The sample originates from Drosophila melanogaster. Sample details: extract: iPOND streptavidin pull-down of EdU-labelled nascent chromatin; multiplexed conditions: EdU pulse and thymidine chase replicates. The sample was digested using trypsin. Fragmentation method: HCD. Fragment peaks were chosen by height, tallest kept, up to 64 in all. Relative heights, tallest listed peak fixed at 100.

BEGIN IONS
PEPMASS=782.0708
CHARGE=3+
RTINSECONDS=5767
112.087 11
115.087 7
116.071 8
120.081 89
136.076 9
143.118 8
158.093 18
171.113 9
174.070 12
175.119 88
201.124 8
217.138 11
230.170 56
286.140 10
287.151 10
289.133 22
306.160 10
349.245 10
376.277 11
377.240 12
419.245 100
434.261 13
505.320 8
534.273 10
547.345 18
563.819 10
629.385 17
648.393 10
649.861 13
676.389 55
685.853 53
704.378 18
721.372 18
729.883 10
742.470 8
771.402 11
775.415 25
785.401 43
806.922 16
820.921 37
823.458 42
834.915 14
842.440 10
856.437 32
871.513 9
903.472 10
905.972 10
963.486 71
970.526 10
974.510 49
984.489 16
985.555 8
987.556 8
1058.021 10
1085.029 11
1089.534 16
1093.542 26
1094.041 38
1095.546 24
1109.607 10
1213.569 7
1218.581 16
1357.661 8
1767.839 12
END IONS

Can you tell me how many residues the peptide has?
The peptide is 18 residues long.

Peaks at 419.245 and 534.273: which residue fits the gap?
The distance between the peaks is 115.028, which fits the residue mass of aspartate (D), 115.027.

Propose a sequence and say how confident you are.
[TMT6plex]-FGLEFFREDAQAAVDLMR 0.99

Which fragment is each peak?
imm(R-NH3) (112.087), imm(F) (120.081), internal GL-CO (143.118), y1-NH3 (158.093), internal GL (171.113), y1 (175.119), whole tag (230.170), internal AVD (286.140), y2-NH3 (289.133), y2 (306.160), a1 (349.245), b1 (377.240), y3 (419.245), b2 (434.261), y4 (534.273), b3 (547.345), b7 2+ (563.819), a4 (648.393), b4 (676.389), b9 2+ (685.853), y6 (704.378), b10 2+ (721.372), y7 (775.415), b11 2+ (785.401), b12 2+ (820.921), b5 (823.458), y14 2+ (834.915), b13 2+ (856.437), y8 (903.472), b14 2+ (905.972), b15 2+ (963.486), b6 (970.526), y9 (974.510), y17 2+ (984.489), y10 (1089.534), b7-NH3 (1109.607), y11 (1218.581), y12-NH3 (1357.661)

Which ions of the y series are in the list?
y1, y2, y3, y4, y6, y7, y8, y9, y10, y11, y14 and y17.

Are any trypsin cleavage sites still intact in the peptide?
The number of missed sites is 1: after R7.